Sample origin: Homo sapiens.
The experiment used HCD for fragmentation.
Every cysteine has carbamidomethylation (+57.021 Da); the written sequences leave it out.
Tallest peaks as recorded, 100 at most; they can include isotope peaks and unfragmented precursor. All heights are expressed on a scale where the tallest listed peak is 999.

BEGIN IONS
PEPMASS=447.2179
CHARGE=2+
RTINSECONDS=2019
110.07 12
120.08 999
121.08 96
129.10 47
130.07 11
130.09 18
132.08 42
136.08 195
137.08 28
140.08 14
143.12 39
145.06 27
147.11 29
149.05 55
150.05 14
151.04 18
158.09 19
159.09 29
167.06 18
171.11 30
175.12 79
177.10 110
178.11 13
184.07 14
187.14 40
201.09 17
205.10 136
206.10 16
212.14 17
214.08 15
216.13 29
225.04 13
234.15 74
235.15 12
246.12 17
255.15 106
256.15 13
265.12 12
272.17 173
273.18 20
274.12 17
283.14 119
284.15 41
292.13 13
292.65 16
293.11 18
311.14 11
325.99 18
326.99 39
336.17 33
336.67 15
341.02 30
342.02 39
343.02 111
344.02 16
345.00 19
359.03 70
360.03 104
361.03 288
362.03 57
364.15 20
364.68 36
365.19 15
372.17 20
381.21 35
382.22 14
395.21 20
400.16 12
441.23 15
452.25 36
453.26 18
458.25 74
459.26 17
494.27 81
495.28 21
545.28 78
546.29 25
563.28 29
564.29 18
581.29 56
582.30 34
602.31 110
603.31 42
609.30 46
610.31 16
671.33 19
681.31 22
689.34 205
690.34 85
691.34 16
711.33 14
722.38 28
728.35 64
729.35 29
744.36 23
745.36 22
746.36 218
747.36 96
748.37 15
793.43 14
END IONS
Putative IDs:
- FGSGSWPR (prob. 0.99)
Molecular formula: C41H56N12O11
Error: +2.3 ppm
Intensity explained: 56%
Source protein: Beta-hexosaminidase subunit alpha (HEXA, P06865)
Position in protein: 73-80
Species: Homo sapiens
Precursor neutral mass: 892.421 Da
Order taken from the database: none
Fragment assignments: 175.12 is y1; 272.17 is y2; 458.25 is y3; 545.28 is y4; 602.31 is y5; 689.34 is y6; 746.36 is y7; 205.10 is b2; 292.13 is b3; 158.09 is y1-17; 255.15 is y2-17; 441.23 is y3-17; 292.65 is y5-18^2; 671.33 is y6-18; 336.17 is y6-18^2; 728.35 is y7-18; 364.68 is y7-18^2; 274.12 is b3-18; 177.10 is a2; 145.06 is internal GS; 120.08 is immonium F; 159.09 is immonium W; 121.08 is immonium F M+1; 178.11 is a2 M+1; 206.10 is b2 M+1; 256.15 is y2-17 M+1; 273.18 is y2 M+1; 336.67 is y6-18^2 M+1; 459.26 is y3 M+1; 546.29 is y4 M+1; 603.31 is y5 M+1; 690.34 is y6 M+1; 691.34 is y6 M+2; 729.35 is y7-18 M+1; 747.36 is y7 M+1; 748.37 is y7 M+2